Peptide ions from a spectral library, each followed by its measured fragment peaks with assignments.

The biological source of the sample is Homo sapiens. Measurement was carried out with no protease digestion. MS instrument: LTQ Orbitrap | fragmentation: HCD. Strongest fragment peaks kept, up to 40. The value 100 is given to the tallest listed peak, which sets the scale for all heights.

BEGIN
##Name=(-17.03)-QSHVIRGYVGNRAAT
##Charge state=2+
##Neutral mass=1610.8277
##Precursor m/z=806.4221
m/z,Int. [%],Annotation
110.071,25,Imm-H
129.102,52,
136.075,12,Imm-Y
138.054,19,
308.134,13,a(3)
311.145,9,
336.129,83,b(3)
407.203,36,a(4)
435.197,71,b(4)
548.280,17,b(5)
589.304,16,y(6)
662.359,11,
667.338,29,b(12)-NH3 2+
675.853,32,b(12) 2+
687.358,11,b(6)-NH3
688.368,11,y(7)
690.864,10,
702.858,14,b(13)-NH3 2+
703.359,19,b(13)-NH3 2+ isotope
704.377,18,b(6)
711.871,11,
732.893,16,
738.877,12,
746.887,19,b(14) 2+
755.894,67,
775.417,91,
775.919,100,
784.410,9,
784.906,10,
797.415,57,parent-H2O 2+
908.455,46,y(9)
925.471,11,
995.535,18,a(9)
1023.533,20,b(9)
1047.529,19,y(10)-NH3
1098.601,9,
1160.612,38,y(11)-NH3
1211.618,11,
1212.627,11,
1259.678,14,y(12)-NH3
END
Probability: 99%

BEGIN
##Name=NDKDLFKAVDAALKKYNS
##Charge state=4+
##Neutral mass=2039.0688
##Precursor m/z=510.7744
m/z,Int. [%],Annotation
120.080,32,Imm-F
129.102,100,
136.075,31,Imm-Y
143.117,14,internal AV-CO
171.112,6,internal AV
173.091,12,
187.107,7,
226.118,8,
230.076,7,b(2)
286.138,9,internal AVD
336.801,8,
357.027,7,
381.798,18,
425.146,7,
447.754,19,y(8) 2+
456.170,12,b(4)-NH3
473.198,16,b(4)
485.268,7,
505.270,9,y(9) 2+
506.767,9,
554.803,7,y(10) 2+
571.638,6,
573.793,9,b(10) 2+
586.281,12,b(5)
590.321,17,y(11) 2+
598.665,6,
604.342,9,y(16) 3+
604.672,14,y(16) 3+ isotope
608.651,11,
609.312,9,b(11) 2+
622.319,11,y(5)-NH3
639.344,21,y(5)
642.683,9,y(17) 3+
654.368,13,y(12) 2+
664.830,7,
733.348,11,b(6)
752.428,12,y(6)
823.467,6,y(7)
841.955,8,y(15) 2+
1009.530,8,y(9)
END
Probability: 99%

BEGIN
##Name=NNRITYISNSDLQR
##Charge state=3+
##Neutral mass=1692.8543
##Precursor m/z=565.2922
m/z,Int. [%],Annotation
110.071,10,
129.102,29,
136.075,86,Imm-Y
175.118,13,y(1)
202.082,8,internal SN
203.102,6,
249.159,6,
286.150,8,y(2)-NH3
303.176,8,y(2)
367.699,7,
385.193,10,b(3)
416.260,35,y(3)
453.729,7,
477.000,5,
498.276,6,b(4)
525.275,5,
531.287,21,y(4)
537.293,7,
555.668,7,
581.314,18,b(5)-H2O
599.324,34,b(5)
618.319,40,y(5)
702.873,12,
703.373,15,
715.333,9,y(6)-NH3
718.362,18,
732.361,42,y(6)
734.393,33,a(6)
745.361,6,b(6)-NH3
762.387,91,b(6)
801.382,10,y(7)-H2O
802.368,32,y(7)-NH3
808.428,14,
819.393,100,y(7)
847.476,18,a(7)
875.472,16,b(7)
932.476,10,y(8)
936.523,11,
944.492,6,b(8)-H2O
962.503,7,b(8)
END
Probability: 99%